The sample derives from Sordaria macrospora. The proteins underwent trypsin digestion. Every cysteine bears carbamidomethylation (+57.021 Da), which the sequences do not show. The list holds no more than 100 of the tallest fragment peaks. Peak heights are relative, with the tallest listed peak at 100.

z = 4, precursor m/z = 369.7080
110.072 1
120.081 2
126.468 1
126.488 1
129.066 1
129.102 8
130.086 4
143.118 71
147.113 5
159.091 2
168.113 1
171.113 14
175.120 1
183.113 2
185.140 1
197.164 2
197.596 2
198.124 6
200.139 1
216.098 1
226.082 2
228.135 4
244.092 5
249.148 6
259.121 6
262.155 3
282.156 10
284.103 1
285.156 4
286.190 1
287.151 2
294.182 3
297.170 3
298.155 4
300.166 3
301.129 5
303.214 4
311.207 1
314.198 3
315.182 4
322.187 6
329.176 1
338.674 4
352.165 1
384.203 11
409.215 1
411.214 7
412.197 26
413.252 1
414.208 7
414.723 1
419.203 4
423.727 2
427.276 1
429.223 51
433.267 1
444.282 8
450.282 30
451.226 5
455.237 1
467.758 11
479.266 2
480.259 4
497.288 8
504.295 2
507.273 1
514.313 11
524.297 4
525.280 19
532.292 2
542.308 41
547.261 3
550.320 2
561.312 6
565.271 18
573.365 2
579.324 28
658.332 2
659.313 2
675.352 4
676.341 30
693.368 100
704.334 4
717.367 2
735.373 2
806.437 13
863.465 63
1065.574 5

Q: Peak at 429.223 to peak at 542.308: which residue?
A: Here the gap is 113.085, a match for leucine or isoleucine (L/I) with its residue mass of 113.084.

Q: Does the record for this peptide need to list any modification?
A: Nope.

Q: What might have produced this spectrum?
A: KWNLAGLNEFRK
P(correct): 99%

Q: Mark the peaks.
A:
147.113 → y1
303.214 → y2
450.282 → y3
579.324 → y4
693.368 → y5
863.465 → y7
467.758 → y8++
524.297 → y9++
315.182 → b2
429.223 → b3
542.308 → b4
129.102 → y1-H2O
130.086 → y1-NH3
286.190 → y2-NH3
561.312 → y4-H2O
675.352 → y5-H2O
676.341 → y5-NH3
338.674 → y5-NH3++
423.727 → y7-NH3++
297.170 → b2-H2O
298.155 → b2-NH3
411.214 → b3-H2O
412.197 → b3-NH3
525.280 → b4-NH3
514.313 → a4
129.066 → internal-AG
143.118 → internal-GL-CO
171.113 → internal-GL
200.139 → internal-NL-CO
216.098 → internal-NE-CO
226.082 → internal-NE-H2O
228.135 → internal-NL
244.092 → internal-NE
285.156 → internal-GLN
301.129 → internal-WN
547.261 → internal-NEFR
120.081 → F immonium
159.091 → W immonium

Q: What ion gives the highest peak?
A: The peak at m/z 693.368 is the ion y5, which here means the last 5 residues (NEFRK), charge 1+.